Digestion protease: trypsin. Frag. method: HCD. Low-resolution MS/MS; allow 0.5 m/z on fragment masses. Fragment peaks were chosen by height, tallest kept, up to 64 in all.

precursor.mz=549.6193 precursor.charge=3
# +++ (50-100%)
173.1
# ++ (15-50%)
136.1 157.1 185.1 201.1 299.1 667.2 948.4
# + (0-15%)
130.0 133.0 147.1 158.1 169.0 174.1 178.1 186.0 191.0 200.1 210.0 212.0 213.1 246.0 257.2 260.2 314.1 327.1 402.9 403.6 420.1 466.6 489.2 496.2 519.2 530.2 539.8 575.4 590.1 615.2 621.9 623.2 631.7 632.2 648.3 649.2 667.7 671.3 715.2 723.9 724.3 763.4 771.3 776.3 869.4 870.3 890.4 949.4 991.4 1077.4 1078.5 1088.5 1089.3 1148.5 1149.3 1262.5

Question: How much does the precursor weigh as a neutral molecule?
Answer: 1645.836 Da, which is the difference m/z − 1.00728 multiplied by 3.

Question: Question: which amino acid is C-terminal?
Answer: Lysine, symbol K.

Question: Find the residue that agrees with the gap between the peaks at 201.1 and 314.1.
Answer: Here the gap is 113.0, a match for leucine or isoleucine (L/I) with its residue mass of 113.1.

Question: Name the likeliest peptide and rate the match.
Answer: SLLANAEGDKEVC[Carbamidomethyl]IK
Match probability: 99%

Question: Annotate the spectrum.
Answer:
- y1-NH3, 130.0
- y1, 147.1
- a2, 173.1
- b2, 201.1
- y2 or y4++, 260.2
- b3, 314.1
- y3, 420.1
- y4, 519.2
- y9-H2O++, 530.2
- y11++, 632.2
- y5, 648.3
- y12++, 667.2
- y13++, 723.9
- y14-H2O++, 771.3
- y6, 776.3
- y8, 948.4
- y8 iso1, 949.4
- y9, 1077.4
- y9 iso1, 1078.5
- y10, 1148.5
- y10 iso1, 1149.3
- y11, 1262.5

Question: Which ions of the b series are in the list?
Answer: b2 and b3.